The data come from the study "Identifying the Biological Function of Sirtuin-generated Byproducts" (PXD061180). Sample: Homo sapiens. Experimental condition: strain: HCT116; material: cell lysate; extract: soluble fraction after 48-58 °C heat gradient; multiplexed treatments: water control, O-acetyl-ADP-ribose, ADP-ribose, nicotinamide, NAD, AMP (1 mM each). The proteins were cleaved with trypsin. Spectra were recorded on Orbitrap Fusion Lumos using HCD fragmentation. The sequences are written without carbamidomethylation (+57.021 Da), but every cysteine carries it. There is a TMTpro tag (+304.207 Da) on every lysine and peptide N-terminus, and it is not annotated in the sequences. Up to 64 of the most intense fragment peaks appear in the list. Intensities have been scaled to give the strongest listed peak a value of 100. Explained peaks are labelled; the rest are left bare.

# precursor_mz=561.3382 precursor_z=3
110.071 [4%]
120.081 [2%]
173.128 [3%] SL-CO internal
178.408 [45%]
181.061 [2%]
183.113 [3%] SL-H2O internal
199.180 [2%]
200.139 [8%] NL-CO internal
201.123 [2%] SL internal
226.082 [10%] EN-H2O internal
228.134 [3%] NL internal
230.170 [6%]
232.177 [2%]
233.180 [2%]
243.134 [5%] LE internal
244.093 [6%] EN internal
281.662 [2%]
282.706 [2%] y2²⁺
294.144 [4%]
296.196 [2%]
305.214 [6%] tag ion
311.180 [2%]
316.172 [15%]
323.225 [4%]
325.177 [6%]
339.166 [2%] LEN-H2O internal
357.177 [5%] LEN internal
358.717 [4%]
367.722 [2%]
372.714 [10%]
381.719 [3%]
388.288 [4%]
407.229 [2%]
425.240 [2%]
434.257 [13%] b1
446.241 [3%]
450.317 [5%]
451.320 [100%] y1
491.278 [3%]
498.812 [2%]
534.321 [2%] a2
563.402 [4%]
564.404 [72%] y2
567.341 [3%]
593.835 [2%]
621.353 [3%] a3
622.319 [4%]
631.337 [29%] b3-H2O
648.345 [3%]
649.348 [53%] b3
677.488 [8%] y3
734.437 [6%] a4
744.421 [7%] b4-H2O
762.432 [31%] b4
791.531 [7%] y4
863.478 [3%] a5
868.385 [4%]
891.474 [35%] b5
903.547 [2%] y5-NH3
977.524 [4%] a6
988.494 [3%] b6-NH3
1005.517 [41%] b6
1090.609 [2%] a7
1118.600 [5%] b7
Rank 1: EQSLENLIK
Confidence: secure, 99%
Could also be: none in contention
Modified residues: only the fixed ones; Matched intensity: 75%; Cleavages seen: 7 of 8; Protein match: Diphthine methyl ester synthase (DPH5, Q9H2P9); Organism: Homo sapiens; Observed mass: 1680.993 Da